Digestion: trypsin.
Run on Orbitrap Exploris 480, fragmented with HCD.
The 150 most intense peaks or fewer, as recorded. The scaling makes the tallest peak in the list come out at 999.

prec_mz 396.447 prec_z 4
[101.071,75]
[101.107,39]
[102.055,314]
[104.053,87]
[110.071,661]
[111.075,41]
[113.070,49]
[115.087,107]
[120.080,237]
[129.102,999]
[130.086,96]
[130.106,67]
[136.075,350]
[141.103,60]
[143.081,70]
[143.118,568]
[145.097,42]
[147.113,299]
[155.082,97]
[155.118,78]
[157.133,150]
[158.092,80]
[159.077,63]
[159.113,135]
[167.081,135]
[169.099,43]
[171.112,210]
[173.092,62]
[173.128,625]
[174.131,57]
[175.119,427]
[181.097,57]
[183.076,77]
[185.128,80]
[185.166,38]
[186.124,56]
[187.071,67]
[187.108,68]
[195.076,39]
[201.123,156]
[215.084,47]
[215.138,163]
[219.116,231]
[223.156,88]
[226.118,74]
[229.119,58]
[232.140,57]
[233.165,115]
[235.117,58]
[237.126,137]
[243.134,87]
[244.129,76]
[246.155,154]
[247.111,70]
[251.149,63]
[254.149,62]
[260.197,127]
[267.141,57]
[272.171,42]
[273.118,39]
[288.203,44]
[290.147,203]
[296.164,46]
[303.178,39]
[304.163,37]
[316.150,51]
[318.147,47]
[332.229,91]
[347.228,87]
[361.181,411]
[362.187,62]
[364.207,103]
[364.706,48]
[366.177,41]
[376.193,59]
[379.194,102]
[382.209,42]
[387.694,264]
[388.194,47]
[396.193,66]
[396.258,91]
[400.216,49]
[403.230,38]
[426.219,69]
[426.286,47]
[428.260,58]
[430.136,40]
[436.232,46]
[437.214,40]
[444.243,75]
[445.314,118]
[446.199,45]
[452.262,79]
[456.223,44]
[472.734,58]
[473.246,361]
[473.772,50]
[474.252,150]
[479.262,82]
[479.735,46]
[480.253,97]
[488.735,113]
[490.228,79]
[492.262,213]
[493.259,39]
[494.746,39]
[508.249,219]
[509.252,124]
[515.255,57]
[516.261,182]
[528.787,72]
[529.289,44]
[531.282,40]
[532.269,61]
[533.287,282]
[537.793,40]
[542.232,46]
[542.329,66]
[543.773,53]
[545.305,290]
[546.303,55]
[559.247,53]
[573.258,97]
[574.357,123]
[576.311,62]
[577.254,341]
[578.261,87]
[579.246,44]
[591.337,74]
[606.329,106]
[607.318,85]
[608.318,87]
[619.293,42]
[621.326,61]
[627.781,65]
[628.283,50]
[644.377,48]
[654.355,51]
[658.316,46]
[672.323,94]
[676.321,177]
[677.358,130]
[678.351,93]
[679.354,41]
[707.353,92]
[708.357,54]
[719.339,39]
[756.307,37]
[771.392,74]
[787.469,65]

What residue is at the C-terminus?
Arginine, symbol R.

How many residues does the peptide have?
Peptide length = 14 residues.

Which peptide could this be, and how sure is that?
SLKDYGDKVSEADR (prob. 0.99)

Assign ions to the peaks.
175.119 is y1, 290.147 is y2, 361.181 is y3, 181.097 is y3 2+, 490.228 is y4, 577.254 is y5, 676.321 is y6, 488.735 is y9 2+, 627.781 is y11 2+, 201.123 is b2, 444.243 is b4, 158.092 is y1-NH3, 273.118 is y2-NH3, 559.247 is y5-H2O, 658.316 is y6-H2O, 479.735 is y9-H2O 2+, 173.128 is a2, 316.150 is internal VSE, 400.216 is internal GDKV, 101.107 is imm. K, 102.055 is imm. E, 136.075 is imm. Y, 174.131 is a2 isotope, 362.187 is y3 isotope, 578.261 is y5 isotope, 628.283 is y11 2+ isotope
Further peaks fit a co-eluting peptide: HIDIPHPSGGR/3 at m/z 395.88, with 232.140 is y2, 251.149 is b2, 366.177 is b3, 376.193 is y4, 473.246 is y5, 479.262 is b4, 576.311 is b5, 707.353 is y7